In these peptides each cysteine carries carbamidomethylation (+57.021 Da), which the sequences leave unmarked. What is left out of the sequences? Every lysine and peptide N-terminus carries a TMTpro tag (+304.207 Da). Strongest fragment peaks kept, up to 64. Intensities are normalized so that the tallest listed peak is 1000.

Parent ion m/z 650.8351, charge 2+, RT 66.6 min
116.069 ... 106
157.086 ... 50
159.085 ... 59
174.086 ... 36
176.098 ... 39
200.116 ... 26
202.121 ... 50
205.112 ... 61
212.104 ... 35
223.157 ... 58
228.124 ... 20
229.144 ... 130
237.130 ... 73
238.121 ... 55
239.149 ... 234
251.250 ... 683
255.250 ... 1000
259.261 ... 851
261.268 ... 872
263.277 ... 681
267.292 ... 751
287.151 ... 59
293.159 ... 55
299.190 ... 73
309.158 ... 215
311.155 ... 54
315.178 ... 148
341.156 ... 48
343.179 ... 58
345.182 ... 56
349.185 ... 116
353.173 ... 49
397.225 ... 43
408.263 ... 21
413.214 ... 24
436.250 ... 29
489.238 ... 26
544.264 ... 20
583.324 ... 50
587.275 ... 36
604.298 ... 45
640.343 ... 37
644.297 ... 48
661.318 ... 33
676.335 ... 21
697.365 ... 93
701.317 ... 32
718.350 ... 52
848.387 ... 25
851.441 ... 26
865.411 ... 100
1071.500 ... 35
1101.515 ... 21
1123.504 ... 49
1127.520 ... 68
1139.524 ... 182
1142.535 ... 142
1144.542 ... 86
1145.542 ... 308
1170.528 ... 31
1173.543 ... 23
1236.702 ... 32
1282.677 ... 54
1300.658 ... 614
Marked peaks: y3 = 349.19, a1 = 408.26, b1 = 436.25, y5-H2O = 489.24, b2 = 583.32, y6-NH3 = 587.28, y6 = 604.30, b3 = 640.34, y7-NH3 = 644.30, y7 = 661.32, b4 = 697.37, y8-NH3 = 701.32, y8 = 718.35, y9-NH3 = 848.39, b6 = 851.44, y9 = 865.41, prec = 1300.66
Candidates, best first:
1. MFGGPGTSSR - 85%
Modifications: only the fixed ones | Precursor mass error: -0.7 ppm | Matched intensity: 15% | Bonds covered: 6 of 9 | Organism: Cricetulus griseus

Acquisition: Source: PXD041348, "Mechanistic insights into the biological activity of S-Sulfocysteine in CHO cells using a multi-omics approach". The sample was sourced from Cricetulus griseus. The sample: run type: fraction series; strain: CHO-K1 GS; material: cells; extract: tryptic peptides, high pH reversed-phase fraction; fraction: fraction 4. The digesting enzyme was trypsin. Acquired on timsTOF Pro.